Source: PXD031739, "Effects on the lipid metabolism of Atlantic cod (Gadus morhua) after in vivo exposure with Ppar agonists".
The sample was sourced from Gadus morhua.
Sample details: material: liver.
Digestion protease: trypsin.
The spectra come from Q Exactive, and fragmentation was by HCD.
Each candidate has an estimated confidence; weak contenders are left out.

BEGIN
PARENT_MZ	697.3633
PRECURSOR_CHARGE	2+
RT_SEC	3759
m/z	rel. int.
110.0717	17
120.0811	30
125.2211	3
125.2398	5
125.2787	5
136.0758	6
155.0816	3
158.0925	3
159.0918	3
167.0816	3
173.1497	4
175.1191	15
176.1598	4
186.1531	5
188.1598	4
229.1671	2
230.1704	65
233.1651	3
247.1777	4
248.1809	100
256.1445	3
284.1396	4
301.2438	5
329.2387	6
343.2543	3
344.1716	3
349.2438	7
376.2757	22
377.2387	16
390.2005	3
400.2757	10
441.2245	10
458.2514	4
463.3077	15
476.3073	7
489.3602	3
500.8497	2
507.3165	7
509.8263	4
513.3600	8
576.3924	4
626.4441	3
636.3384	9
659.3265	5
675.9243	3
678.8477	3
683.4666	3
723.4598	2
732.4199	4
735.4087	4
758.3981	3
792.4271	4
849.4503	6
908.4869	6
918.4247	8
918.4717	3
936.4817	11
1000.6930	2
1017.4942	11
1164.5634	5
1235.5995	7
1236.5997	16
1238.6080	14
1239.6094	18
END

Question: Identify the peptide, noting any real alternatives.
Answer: (tmt)-FVC(cam)VGGSPWR
How sure: high, 99%

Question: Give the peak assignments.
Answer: y1 at 175.12, y3 at 458.25, y6 at 659.33, y7 at 758.40, y8 at 918.42, y9 at 1017.49, b1 at 377.24, b2 at 476.31, b3 at 636.34, b4 at 735.41, b5 at 792.43, b6 at 849.45, b7 at 936.48, y1-NH3 at 158.09, y2-NH3 at 344.17, y3-NH3 at 441.22, b7-H2O at 918.47, a1 at 349.24, a7 at 908.49, imm(F) at 120.08, imm(W) at 159.09, intact tag at 230.17

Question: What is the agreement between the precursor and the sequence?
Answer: The deviation from the calculated m/z of 697.3660 is -3.9 ppm.

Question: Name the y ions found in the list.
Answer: y1, y3, y6, y7, y8 and y9.

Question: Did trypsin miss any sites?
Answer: Zero missed sites.